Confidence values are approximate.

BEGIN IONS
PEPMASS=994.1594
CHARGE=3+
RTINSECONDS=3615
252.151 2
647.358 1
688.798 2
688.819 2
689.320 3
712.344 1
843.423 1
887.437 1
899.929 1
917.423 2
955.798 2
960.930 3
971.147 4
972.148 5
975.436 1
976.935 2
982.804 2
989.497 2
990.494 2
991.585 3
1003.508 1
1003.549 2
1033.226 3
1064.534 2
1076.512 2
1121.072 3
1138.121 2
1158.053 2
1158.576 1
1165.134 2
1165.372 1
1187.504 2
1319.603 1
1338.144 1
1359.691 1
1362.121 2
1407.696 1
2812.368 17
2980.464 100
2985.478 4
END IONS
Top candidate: APHDGYVINANHSPIVYEGDAIYHISK - 90%
Modifications: none; Share of listed intensity explained: 67%
Ion assignments:
  647.358 y5
  1003.508 y9
  1064.534 y19(2+)
  1121.072 y20(2+)
  1338.144 y24(2+)
  2812.368 y25
  688.819 b13(2+)
  843.423 b16(2+)
  1158.576 b22-18(2+)
  2980.464 prec

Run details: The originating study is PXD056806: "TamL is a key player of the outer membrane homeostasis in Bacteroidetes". This sample is of Flavobacterium johnsoniae origin. Sample conditions: medium: CYE medium. The proteins underwent trypsin digestion. Instrument used: timsTOF Pro.